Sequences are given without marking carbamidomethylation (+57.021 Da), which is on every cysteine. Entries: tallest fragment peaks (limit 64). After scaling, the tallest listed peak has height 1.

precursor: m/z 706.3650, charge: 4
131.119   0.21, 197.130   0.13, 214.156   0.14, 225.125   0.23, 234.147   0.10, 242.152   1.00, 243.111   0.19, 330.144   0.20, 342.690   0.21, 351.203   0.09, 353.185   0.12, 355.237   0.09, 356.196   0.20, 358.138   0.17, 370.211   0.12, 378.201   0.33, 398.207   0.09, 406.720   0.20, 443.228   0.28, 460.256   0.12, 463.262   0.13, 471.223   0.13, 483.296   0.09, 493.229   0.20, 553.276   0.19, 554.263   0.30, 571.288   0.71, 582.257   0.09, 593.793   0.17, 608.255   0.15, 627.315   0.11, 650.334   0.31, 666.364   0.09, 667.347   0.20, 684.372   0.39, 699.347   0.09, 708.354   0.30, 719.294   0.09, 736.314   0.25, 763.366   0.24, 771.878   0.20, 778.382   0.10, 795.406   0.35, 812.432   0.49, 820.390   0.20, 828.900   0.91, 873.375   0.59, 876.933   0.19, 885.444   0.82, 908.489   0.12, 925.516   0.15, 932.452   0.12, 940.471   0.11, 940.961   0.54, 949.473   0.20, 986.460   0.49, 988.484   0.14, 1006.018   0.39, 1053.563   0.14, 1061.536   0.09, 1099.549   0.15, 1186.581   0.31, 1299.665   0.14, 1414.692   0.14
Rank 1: IQNSQLQLQLNQDLSILHQDDGSSK - 99%
Modified residues: none; Molecular formula: C118H196N36O44; Monoisotopic mass: 2821.4206 Da; Precursor error: +3.6 ppm; Matched intensity: 85%; Backbone bonds with an ion: 21 of 24; Source protein: Homeobox protein PKNOX1 (PKNOX1, P55347); Species: Homo sapiens; Precursor neutral mass: 2821.431 Da; Residues the ladder does not order: I1-Q2, G22-S23, S24-K25
Peak identities:
131.119   0.21 unassigned, 197.130   0.13 unassigned, 214.156   0.14 a(2), 225.125   0.23 b(2)-NH3, 234.147   0.10 y(2), 242.152   1.00 b(2), 243.111   0.19 int(QN), 330.144   0.20 int(QNS), 342.690   0.21 unassigned, 351.203   0.09 unassigned, 353.185   0.12 unassigned, 355.237   0.09 int(LQL), 356.196   0.20 b(3), 358.138   0.17 int(NQD), 370.211   0.12 int(QLQ), 378.201   0.33 y(4), 398.207   0.09 unassigned, 406.720   0.20 unassigned, 443.228   0.28 b(4), 460.256   0.12 unassigned, 463.262   0.13 unassigned, 471.223   0.13 int(LNQD), 483.296   0.09 int(QLQL), 493.229   0.20 y(5), 553.276   0.19 b(5)-H2O, 554.263   0.30 b(5)-NH3, 571.288   0.71 b(5), 582.257   0.09 unassigned, 593.793   0.17 y(11)++, 608.255   0.15 y(6), 627.315   0.11 unassigned, 650.334   0.31 y(12)++, 666.364   0.09 b(6)-H2O, 667.347   0.20 b(6)-NH3, 684.372   0.39 b(6), 699.347   0.09 unassigned, 708.354   0.30 unassigned, 719.294   0.09 y(7)-NH3, 736.314   0.25 y(7), 763.366   0.24 y(14)-NH3++, 771.878   0.20 y(14)++, 778.382   0.10 unassigned, 795.406   0.35 b(7)-NH3, 812.432   0.49 b(7), 820.390   0.20 y(15)-NH3++, 828.900   0.91 y(15)++, 873.375   0.59 y(8), 876.933   0.19 y(16)-NH3++, 885.444   0.82 y(16)++, 908.489   0.12 b(8)-NH3, 925.516   0.15 b(8), 932.452   0.12 unassigned, 940.471   0.11 y(17)-H2O++, 940.961   0.54 y(17)-NH3++, 949.473   0.20 y(17)++, 986.460   0.49 y(9), 988.484   0.14 unassigned, 1006.018   0.39 y(18)++, 1053.563   0.14 unassigned, 1061.536   0.09 y(19)-NH3++, 1099.549   0.15 y(10), 1186.581   0.31 y(11), 1299.665   0.14 y(12), 1414.692   0.14 y(13)

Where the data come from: The biological source of the sample is Homo sapiens. Digestion protease: trypsin. Tandem mass spectra were obtained by HCD.